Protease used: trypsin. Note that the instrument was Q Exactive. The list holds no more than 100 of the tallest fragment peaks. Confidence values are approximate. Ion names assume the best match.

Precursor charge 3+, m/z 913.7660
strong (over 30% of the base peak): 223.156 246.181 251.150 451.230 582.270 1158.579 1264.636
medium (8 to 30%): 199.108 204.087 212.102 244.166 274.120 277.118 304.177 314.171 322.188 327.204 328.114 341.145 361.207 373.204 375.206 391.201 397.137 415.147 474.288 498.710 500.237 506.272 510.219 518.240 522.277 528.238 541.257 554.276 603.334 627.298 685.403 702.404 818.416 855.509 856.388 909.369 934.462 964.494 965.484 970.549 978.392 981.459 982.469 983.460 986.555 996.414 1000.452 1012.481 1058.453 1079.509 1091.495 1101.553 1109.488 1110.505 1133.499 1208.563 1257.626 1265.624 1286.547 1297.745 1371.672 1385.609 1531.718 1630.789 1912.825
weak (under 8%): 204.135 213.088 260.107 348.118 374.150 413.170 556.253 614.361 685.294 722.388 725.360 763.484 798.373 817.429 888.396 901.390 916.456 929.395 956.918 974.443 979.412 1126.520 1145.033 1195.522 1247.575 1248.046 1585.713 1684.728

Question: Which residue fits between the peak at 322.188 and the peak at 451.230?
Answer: The gap is 129.042, which matches glutamate (E), residue mass 129.043.

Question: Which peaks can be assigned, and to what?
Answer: 246.181 [y_2 +VK], 361.207 [y_3 +D], 474.288 [y_4 +I], 603.334 [y_5 +E], 702.404 [y_6 +V], 817.429 [y_7 +D], 964.494 [y_8 +F], 1101.553 [y_9 +H], 1158.579 [y_10 +G], 1531.718 [y_13 +C[Carbamidomethyl]NV], 1630.789 [y_14 +V], 1079.509 [y_19(2+)], 1145.033 [y_20(2+) +M], 251.150 [b_2 +HL], 322.188 [b_3 +A], 451.230 [b_4 +E], 582.270 [b_5 +M], 909.369 [b_8 +PDD], 996.414 [b_9 +S], 498.710 [b_9(2+)], 1109.488 [b_10 +I], 1208.563 [b_11 +V], 888.396 [b_16(2+)], 1133.499 [b_20(2+)], 304.177 [b_3-H2O], 978.392 [b_9-H2O], 1091.495 [b_10-H2O], 223.156 [a_2], 554.276 [a_5], 213.088 [internal PD], 260.107 [internal VC[Carbamidomethyl]], 314.171 [internal LAE], 328.114 [internal PDD], 374.150 [internal VC[Carbamidomethyl]N], 415.147 [internal PDDS], 627.298 [internal PDDSIV]

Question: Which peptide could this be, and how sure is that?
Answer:
#1 HLAEMPDDSIVC[Carbamidomethyl]NVGHFDVEIDVK [99%]

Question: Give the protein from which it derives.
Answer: Adenosylhomocysteinase (M513_01073, A0A085MXD7), residues 333 to 356.

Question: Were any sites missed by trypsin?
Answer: It has none.

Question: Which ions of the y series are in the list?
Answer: y2, y3, y4, y5, y6, y7, y8, y9, y10, y13, y14, y19 and y20.